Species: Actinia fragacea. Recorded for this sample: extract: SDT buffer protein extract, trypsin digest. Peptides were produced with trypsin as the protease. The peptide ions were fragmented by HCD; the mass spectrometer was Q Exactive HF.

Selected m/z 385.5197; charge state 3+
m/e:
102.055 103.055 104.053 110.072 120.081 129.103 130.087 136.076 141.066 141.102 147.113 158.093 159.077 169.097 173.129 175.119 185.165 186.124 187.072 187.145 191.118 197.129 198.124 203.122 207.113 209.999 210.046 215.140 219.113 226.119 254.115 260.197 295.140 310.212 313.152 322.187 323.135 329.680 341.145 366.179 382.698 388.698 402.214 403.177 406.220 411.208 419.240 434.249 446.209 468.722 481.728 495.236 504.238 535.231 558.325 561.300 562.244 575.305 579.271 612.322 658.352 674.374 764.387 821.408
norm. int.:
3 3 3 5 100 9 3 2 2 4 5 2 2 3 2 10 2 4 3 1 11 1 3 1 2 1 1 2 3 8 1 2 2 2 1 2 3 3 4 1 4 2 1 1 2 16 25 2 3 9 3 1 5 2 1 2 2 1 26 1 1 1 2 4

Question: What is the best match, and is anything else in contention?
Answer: FADGK(+57.02)C(+57.02)PFR
Confidence in the match: probable, 90%
Also possible: n/a

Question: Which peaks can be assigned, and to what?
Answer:
m/z 120.081: Imm-F
m/z 158.093: y1-NH3
m/z 159.077: int(AD-CO)
m/z 175.119: y1
m/z 187.072: int(AD)
m/z 191.118: a2
m/z 219.113: b2
m/z 322.187: y2
m/z 382.698: y5 2+
m/z 402.214: y3-NH3
m/z 403.177: int(GK(+57.02)C(+57.02))
m/z 411.208: y6 2+
m/z 419.240: y3
m/z 468.722: y7 2+
m/z 495.236: y8-H2O 2+
m/z 504.238: y8 2+
m/z 562.244: y4-NH3
m/z 579.271: y4
m/z 764.387: y5
m/z 821.408: y6

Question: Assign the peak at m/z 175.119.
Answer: Peak m/z 175.119 -> y1: the last residue (R), charge 1+.

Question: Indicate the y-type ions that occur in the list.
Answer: y1, y2, y3, y4, y5, y6, y7 and y8.

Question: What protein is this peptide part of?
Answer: Uncharacterized protein LOC116290938 (LOC116290938, A0A6P8HMQ5, Actinia tenebrosa), residues 603 to 611 (not unique: other genes encoding it, 1).